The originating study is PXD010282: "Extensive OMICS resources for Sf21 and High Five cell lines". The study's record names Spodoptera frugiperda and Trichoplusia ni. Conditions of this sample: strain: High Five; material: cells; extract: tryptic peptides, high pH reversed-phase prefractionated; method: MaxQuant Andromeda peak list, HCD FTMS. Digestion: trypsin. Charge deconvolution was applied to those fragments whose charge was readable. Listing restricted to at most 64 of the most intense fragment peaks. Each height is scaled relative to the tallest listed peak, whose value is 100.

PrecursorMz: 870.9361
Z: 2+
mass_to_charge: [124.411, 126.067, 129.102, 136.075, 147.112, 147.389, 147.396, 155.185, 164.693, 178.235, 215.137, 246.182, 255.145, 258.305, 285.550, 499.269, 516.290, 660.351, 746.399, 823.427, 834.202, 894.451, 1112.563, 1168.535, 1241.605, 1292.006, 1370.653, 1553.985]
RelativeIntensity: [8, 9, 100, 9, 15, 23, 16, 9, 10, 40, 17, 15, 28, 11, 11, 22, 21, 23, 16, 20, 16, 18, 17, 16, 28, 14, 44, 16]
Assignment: ELKEEFAAYAEDVVK (99%)
Elemental formula: C79H121N17O27; Order not fixed by the main ion series: E1-K3, F6-A7, A10-V13
Peaks accounted for: 129.10 -> y1-18 | 136.08 -> imm(Y) | 147.11 -> y1 | 215.14 -> a2 | 246.18 -> y2 | 660.35 -> y6 | 823.43 -> y7 | 894.45 -> y8 | 1112.56 -> y10 | 1241.61 -> y11 | 1370.65 -> y12